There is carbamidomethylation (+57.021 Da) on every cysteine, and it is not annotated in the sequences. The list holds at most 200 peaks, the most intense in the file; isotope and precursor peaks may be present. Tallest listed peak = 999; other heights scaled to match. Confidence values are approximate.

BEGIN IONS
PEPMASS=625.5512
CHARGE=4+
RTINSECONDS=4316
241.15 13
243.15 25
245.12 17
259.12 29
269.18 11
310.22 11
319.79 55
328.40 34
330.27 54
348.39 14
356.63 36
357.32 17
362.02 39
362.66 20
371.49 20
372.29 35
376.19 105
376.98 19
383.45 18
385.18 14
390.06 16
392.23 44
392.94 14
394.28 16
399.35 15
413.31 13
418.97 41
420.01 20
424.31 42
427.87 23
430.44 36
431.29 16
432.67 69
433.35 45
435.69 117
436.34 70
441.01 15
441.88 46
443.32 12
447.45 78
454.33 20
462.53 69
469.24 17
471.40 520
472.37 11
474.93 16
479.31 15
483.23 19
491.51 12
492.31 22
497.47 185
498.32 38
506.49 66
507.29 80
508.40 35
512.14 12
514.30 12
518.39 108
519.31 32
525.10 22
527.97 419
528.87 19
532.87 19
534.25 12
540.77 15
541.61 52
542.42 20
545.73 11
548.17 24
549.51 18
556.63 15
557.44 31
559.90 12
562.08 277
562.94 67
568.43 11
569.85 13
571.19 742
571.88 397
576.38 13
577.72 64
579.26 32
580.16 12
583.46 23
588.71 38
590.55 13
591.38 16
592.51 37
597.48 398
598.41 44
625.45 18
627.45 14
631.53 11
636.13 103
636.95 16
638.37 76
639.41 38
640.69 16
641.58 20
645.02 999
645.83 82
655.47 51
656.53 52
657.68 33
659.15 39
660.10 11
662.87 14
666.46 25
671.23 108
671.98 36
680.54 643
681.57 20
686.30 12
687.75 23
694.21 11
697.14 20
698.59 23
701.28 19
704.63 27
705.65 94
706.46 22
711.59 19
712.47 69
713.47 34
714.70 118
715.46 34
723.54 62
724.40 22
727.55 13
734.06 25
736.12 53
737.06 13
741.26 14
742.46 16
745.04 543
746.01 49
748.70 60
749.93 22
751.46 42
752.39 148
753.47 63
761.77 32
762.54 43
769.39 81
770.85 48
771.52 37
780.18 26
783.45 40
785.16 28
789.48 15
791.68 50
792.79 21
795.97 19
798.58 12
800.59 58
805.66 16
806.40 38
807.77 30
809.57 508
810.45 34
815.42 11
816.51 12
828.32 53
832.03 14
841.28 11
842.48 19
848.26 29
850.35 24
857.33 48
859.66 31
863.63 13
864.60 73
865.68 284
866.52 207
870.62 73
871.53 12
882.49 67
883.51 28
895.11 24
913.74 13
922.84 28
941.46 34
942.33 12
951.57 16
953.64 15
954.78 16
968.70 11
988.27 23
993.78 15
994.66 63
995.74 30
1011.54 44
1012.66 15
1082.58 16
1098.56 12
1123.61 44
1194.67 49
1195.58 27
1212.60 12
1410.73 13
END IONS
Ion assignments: [(447.45, "y4"), (518.39, "y5 +A"), (655.47, "y6 +H"), (712.47, "y7 +G"), (783.45, "y8 +A"), (870.62, "y9 +S"), (435.69, "y9++"), (941.46, "y10 +A"), (471.40, "y10++"), (527.97, "y11++ +L"), (645.02, "y13++ +FS"), (680.54, "y14++ +A"), (745.04, "y15++ +E"), (809.57, "y16++ +E"), (769.39, "b6"), (882.49, "b7 +L"), (1011.54, "b8 +E"), (636.13, "y13-H2O++"), (752.39, "b6-NH3"), (714.70, "b12-H2O++"), (571.19, "y12++ or b9++"), (865.68, "b7-NH3 or y17++"), (519.31, "y5 M+1"), (713.47, "y7 M+1"), (753.47, "b6-NH3 M+1"), (871.53, "y9 M+1"), (883.51, "b7 M+1"), (942.33, "y10 M+1"), (1012.66, "b8 M+1")]
Hits:
- QQMHMLLEEAFSLASAGHAGQSR [high, 99%]
Mods: none; Formula: C105H167N33O34S2; Calculated monoisotopic mass: 2498.1795 Da; Share of listed intensity explained: 49%; Cleavages seen: 13 of 22; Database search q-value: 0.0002; Measured neutral mass: 2498.176 Da

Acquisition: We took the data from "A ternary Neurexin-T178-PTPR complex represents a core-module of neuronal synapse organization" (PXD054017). Species in the dataset: Mus musculus and Rattus norvegicus. The sample: material: brain membrane fraction; treatment: affinity purification with anti-NRX1A; method: Orbitrap Elite, CID top10. Enzyme used for proteolysis: trypsin. Fragmented by CID. Fragment masses are of low resolution, good to about 0.5 m/z.